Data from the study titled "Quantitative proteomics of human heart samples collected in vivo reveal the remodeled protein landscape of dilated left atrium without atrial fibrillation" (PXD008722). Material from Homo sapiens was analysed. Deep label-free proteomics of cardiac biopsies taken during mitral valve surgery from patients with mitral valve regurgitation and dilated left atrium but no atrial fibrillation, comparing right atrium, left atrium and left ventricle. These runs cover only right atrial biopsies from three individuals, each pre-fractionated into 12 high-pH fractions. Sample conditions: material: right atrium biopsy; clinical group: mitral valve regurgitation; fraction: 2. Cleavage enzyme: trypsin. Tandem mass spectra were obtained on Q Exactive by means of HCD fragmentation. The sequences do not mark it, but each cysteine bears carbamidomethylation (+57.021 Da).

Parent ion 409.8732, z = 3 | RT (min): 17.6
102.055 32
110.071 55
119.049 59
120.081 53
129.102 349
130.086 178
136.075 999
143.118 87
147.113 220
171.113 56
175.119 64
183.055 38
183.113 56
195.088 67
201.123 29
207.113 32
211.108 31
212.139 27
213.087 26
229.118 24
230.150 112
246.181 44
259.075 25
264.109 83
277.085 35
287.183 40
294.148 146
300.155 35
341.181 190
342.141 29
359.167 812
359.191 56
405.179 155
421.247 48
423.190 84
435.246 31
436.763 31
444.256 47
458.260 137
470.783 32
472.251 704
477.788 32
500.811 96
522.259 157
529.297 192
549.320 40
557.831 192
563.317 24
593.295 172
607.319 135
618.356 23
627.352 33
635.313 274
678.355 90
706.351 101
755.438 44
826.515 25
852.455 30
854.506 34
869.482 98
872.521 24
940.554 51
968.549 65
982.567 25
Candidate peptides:
1. RSDLYAVEM(+15.99)K: very strong
Modified residues: oxidation on M9; Precursor mass error: +1.0 ppm; Intensity explained: 75%; Backbone bonds with an ion: 7 of 9; Taxon: Homo sapiens; Neutral mass: 1226.598 Da; Residues the ladder does not order: R1-D3
Peak annotations:
102.06	E immonium
129.10	y_1-H2O
130.09	y_1-NH3
136.08	Y immonium
143.12	int AV-CO
147.11	y_1
171.11	int AV
201.12	int DL-CO
229.12	int DL
230.15	y_2-CH4SO
259.08	int EM(+15.99)-H2O
277.09	int EM(+15.99)
294.15	y_2
300.16	int AVE
342.14	b_3-NH3
359.17	b_3
359.19	y_3-CH4SO
405.18	y_3-H2O
423.19	y_3
444.26	a_4
458.26	y_4-CH4SO
472.25	b_4
522.26	y_4
529.30	y_5-CH4SO
593.30	y_5
607.32	a_5
635.31	b_5
678.36	a_6
706.35	b_6